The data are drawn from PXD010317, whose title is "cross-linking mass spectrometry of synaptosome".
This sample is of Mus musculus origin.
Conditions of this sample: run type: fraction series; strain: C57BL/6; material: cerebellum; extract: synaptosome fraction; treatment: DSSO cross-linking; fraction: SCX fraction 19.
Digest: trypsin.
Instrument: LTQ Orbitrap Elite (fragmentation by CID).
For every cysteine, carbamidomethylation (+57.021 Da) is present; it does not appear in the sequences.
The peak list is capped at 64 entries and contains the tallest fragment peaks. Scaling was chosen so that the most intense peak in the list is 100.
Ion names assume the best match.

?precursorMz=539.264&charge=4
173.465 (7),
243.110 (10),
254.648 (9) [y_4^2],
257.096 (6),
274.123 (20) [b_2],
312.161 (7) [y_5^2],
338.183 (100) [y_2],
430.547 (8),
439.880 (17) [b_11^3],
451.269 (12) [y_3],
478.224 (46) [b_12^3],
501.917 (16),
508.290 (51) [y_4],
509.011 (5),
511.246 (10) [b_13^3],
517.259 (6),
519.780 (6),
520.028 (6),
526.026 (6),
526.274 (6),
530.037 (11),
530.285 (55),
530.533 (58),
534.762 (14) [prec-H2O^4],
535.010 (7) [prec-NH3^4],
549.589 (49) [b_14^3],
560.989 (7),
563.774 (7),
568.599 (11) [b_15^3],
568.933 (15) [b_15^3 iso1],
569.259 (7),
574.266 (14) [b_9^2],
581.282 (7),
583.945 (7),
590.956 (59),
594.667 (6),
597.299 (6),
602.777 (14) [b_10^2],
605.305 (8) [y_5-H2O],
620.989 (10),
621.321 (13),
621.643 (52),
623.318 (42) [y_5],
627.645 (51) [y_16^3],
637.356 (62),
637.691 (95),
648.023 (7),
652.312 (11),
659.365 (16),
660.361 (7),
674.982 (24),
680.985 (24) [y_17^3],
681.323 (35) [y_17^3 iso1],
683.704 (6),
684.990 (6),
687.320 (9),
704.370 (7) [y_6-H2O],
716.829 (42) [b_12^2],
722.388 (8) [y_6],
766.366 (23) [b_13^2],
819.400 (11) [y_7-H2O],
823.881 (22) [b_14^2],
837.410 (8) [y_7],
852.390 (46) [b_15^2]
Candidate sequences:
- LCIEHVEEHGLDVDGIYR (confident, 99%)
Modifications: only the fixed ones; Elemental formula: C93H144N26O31S; Matched intensity: 53%; Cleavages seen: 10 of 17; Taxon: Mus musculus; Observed mass: 2153.027 Da; Residues the ladder does not order: I3-H9, Y17-R18